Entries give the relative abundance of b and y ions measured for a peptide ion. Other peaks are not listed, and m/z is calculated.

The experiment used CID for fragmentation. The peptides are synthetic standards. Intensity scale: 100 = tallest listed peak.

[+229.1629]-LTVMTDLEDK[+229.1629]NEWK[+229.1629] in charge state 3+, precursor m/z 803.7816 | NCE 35
343.254 9 b1
376.276 14 y1
444.302 10 b2
543.370 11 b3
562.355 24 y2
581.853 91 y5²⁺
639.366 25 y6²⁺
674.411 12 b4
691.398 7 y3
703.888 5 y7²⁺
760.430 100 y8²⁺
775.459 8 b5
817.943 2 y9²⁺
859.974 12 b11²⁺
868.467 13 y10²⁺
890.485 46 b6
924.495 32 b12²⁺
933.987 30 y11²⁺
983.521 7 y12²⁺
1003.570 10 b7
1017.535 13 b13²⁺
1034.045 44 y13²⁺
1132.612 9 b8
1162.698 6 y5
1247.639 40 b9
1277.725 2 y6
1406.768 1 y7

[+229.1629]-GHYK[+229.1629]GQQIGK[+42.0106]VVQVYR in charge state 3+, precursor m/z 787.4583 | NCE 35
287.192 2 b1
338.182 2 y2
424.251 5 b2
437.251 2 y3
472.790 10 b4²⁺
501.300 5 b5²⁺
552.332 1 y9²⁺
565.309 23 y4
587.314 6 b3
616.362 4 y10²⁺
629.359 49 b7²⁺
664.378 12 y5
685.901 22 b8²⁺
714.412 9 b9²⁺
763.446 9 y6
799.464 21 b10²⁺
848.999 27 b11²⁺
887.530 11 y13²⁺
898.533 17 b12²⁺
933.552 4 y7
944.572 3 b4
962.562 18 b13²⁺
969.062 15 y14²⁺
990.573 25 y8
1001.593 3 b5
1012.096 3 b14²⁺
1037.592 6 y15²⁺
1093.628 17 b15²⁺
1103.657 100 y9
1129.652 2 b6
1231.716 4 y10
1359.774 1 y11
1416.796 4 y12

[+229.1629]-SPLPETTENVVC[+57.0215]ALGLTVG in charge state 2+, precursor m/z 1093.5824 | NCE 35
527.339 50 b3
1297.684 50 b10
1396.752 100 b11

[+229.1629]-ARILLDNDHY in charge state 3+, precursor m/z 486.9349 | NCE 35
182.081 3 y1
229.158 1 b2²⁺
301.207 2 b1
319.140 4 y2
398.784 2 b5²⁺
456.297 28 b6²⁺
513.319 4 b7²⁺
548.210 4 y4
570.393 2 b3
570.832 100 b8²⁺
639.362 17 b9²⁺
663.237 1 y5
776.321 1 y6

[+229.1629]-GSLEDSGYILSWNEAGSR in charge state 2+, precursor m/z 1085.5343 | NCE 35
374.224 7 b2
390.210 9 y4
487.308 9 b3
519.252 4 y5
616.350 21 b4
633.295 9 y6
731.377 100 b5
818.409 10 b6
819.374 14 y7
875.431 12 b7
906.406 34 y8
1019.490 44 y9
1038.494 34 b8
1132.575 14 y10
1151.578 33 b9
1264.662 33 b10
1295.638 7 y11
1351.694 9 b11
1352.659 17 y12
1439.691 98 y13
1537.774 7 b12
1554.718 19 y14
1651.817 4 b13
1683.761 6 y15
1780.859 6 b14
1796.845 3 y16
1851.896 3 b15
1883.877 3 y17
1995.950 5 b17

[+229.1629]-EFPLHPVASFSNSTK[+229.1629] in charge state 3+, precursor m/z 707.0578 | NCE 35
359.213 4 b1
376.276 12 y1
427.242 36 b5²⁺
456.753 1 y6²⁺
475.768 7 b6²⁺
477.323 21 y2
506.281 11 b2
525.303 50 b7²⁺
535.788 2 y8²⁺
560.821 70 b8²⁺
564.355 20 y3
603.334 5 b3
604.337 20 b9²⁺
633.848 84 y10²⁺
677.871 8 b10²⁺
678.398 35 y4
716.418 48 b4
721.388 12 b11²⁺
765.430 61 y5
778.409 16 b12²⁺
807.446 2 y13²⁺
821.925 18 b13²⁺
853.477 100 b5
872.449 6 b14²⁺
880.980 3 y14²⁺
912.499 23 y6
999.531 34 y7
1049.598 1 b7
1070.568 30 y8
1169.636 3 y9
1266.689 16 y10